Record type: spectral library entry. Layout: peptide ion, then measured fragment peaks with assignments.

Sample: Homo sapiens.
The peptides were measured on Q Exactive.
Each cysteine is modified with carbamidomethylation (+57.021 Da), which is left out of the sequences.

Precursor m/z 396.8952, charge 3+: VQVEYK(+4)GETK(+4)
151.138 27 y1
175.119 7
181.140 9
182.129 19
183.113 47
185.165 26
194.081 12
199.108 5
199.181 8
200.140 24 a2
201.124 29 VE-CO internal
210.124 9 b2-H2O
211.108 31 b2-NH3
213.160 6
228.135 45 b2
229.119 21 VE internal
234.175 12 y2-H2O
247.108 6
248.161 6
252.186 67 y2
265.118 6
289.100 5
296.192 13 YK(+4) internal
319.192 7 K(+4)GE internal
339.167 9
340.149 13
345.213 15
349.239 35
367.221 17 y6++
402.230 7
420.240 11 y4-H2O
422.737 25 y7-H2O++
431.741 8 y7++
438.250 69 y4
481.277 25 y8++
481.778 25 y8++ iso1
482.258 9 EYK(+4)G internal
483.770 25
487.225 6
527.297 8
527.793 9
528.287 9
531.254 15
536.300 52 y9-H2O++
536.797 100 y9-NH3++
552.363 5 y5-H2O
559.245 8
567.283 22
570.372 40 y5
577.257 39
583.302 6
593.282 6
611.298 8
678.401 5
680.370 10
690.343 19
692.354 5
710.364 7
715.428 6 y6-H2O
733.434 54 y6
820.414 7
821.405 14
844.464 13 y7-H2O
862.476 46 y7
Assignment confidence: 0.99

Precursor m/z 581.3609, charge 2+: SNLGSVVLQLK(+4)
143.118 9
151.138 9 y1
157.061 17
157.133 10
159.092 5
167.045 9
175.119 12
181.139 11
185.055 14 b2-NH3
187.108 16 SV internal
187.144 10
197.128 9
199.180 14
200.139 7 NL-CO internal
201.123 11
202.082 100 b2
215.103 8
215.139 4
226.118 7 GSV-H2O internal
227.175 5
228.134 8 NL internal
229.117 4
240.134 7
242.150 11 LQ internal
244.130 7 GSV internal
261.158 5
264.221 14 y2
270.144 10
282.143 11
293.136 14
295.150 19
298.139 7 b3-NH3
309.130 12
309.166 8
315.165 10 b3
323.144 9
325.160 4
341.217 7 VLQ internal
343.197 7 GSVV internal
355.162 9 b4-NH3
357.213 5 LGSV internal
369.177 8
375.254 11 y3-NH3
392.279 11 y3
424.178 8
456.281 9
486.242 14
496.769 8
505.364 25 y4
543.907 8
599.326 10
604.434 28 y5
606.357 9
639.324 12
643.349 5
703.500 18 y6
711.357 9
712.405 9
753.409 8 b8-NH3
790.535 21 y7
792.412 5
803.383 8
847.555 63 y8
960.642 18 y9
Assignment confidence: 0.99

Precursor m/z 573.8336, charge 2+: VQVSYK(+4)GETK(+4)
151.138 8 y1
152.071 2
182.129 3
183.113 7
194.082 11
200.140 14 a2
210.124 2 b2-H2O
211.108 31 b2-NH3
223.108 2
228.135 100 b2
234.175 5 y2-H2O
252.186 27 y2
296.191 7 YK(+4) internal
297.156 2
319.192 4 K(+4)GE internal
327.203 9 b3
332.161 3
357.177 2
363.218 3 y3-H2O
381.232 2 y3
396.224 2 b4-H2O
402.232 3
410.737 4 y7++
414.237 2 b4
420.240 6 y4-H2O
432.698 3
438.250 32 y4
440.248 3 SYK(+4)G internal
460.272 9 y8++
506.291 2
506.789 3
515.296 21 y9-H2O++
515.791 45 y9-NH3++
521.306 2
524.302 11 y9++
539.317 3
552.360 3 y5-H2O
556.316 7
556.819 7
569.287 9
570.370 18 y5
650.347 3
652.326 2
668.357 11
670.336 5
727.333 3
733.435 16 y6
740.369 2
751.398 3
769.402 6
779.389 5
787.422 2
796.412 2
802.457 6 y7-H2O
819.460 4
820.466 72 y7
895.483 7 b8
901.525 8 y8-H2O
918.530 7
919.535 100 y8
1030.569 10 y9-NH3
1047.595 5 y9
1048.596 5 y9 iso1
1058.557 2
Assignment confidence: 0.99